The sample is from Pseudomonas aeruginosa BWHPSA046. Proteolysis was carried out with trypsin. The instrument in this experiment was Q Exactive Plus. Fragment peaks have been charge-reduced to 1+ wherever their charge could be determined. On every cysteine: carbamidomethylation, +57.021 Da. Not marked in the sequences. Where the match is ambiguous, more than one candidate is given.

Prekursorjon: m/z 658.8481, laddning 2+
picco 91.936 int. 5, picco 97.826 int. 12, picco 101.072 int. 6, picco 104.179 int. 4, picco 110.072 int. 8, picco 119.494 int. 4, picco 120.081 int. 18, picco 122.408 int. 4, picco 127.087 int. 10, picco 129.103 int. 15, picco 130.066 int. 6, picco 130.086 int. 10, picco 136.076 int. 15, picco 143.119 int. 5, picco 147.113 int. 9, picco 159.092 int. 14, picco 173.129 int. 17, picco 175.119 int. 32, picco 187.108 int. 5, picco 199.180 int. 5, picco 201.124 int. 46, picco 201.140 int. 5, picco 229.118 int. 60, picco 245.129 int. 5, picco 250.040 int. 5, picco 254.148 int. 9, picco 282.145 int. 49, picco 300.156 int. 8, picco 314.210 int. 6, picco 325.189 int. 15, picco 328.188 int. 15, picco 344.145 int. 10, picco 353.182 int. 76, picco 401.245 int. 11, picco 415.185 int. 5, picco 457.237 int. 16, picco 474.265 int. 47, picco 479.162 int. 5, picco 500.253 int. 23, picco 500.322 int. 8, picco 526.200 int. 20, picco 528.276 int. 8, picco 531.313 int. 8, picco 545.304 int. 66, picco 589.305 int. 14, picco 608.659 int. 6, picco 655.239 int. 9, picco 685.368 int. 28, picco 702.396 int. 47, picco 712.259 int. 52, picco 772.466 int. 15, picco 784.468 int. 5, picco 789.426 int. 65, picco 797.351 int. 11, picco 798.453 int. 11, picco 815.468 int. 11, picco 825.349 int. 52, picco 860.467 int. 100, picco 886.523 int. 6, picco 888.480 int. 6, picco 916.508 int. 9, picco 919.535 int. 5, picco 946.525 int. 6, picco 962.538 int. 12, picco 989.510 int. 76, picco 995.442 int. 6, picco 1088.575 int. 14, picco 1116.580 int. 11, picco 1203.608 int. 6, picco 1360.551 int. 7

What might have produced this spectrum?
LDVEAMLAGLER, high, 99%

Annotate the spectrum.
175.119,y_1
201.124,a_2
229.118,b_2
282.145,int VEA-H2O
300.156,int VEA
328.188,b_3
344.145,int DVE
415.185,int DVEA
474.265,y_4
545.304,y_5
789.426,y_7
860.467,y_8
989.510,y_9
1088.575,y_10
1203.608,y_11

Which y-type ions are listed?
y1, y4, y5, y7, y8, y9, y10 and y11.

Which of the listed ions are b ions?
b2 and b3.

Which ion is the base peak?
The peak at m/z 860.467 is assigned to y_8, which represents the last 8 residues (AMLAGLER), charge 1+.

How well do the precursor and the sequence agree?
Compared with the calculated m/z (658.8476), the error amounts to +0.8 ppm.